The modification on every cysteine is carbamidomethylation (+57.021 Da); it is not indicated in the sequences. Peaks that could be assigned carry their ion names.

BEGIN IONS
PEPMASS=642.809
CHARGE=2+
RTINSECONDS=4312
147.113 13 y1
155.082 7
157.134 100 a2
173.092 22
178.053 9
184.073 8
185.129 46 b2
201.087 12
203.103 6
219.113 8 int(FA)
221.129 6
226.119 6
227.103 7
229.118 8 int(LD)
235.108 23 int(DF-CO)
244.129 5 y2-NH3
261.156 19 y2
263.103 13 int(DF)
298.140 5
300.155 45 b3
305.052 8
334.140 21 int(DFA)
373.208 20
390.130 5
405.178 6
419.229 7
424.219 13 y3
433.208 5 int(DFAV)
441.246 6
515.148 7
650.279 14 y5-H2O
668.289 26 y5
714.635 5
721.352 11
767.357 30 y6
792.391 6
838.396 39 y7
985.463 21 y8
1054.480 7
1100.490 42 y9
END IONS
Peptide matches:
* ALDFAVS[+27.9949]EYNK - 90%
Mods: formylation on S7
Monoisotopic mass: 1283.6034 Da
Explained intensity: 74%
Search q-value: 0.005
Source protein: Cystatin-C (Cst3, P21460)
Position in protein: 46-56
Organism: Mus musculus
Neutral mass: 1283.603 Da
Residues the ladder does not order: A1-L2, S7-E8

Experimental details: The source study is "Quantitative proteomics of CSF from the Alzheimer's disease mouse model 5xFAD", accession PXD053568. The biological material was derived from Mus musculus. 5 µL CSF digested with LysC/trypsin in ammonium bicarbonate with deoxycholate, reduced and alkylated, STAGE-tip C18 desalting; EASY-nLC 1000, 120 min gradient, Q Exactive HF, DDA and DIA; label-free quantification. Sample details: material: cerebrospinal fluid. Digestion protease: trypsin. The fragmentation method was HCD, and the measurements were made on Q Exactive HF.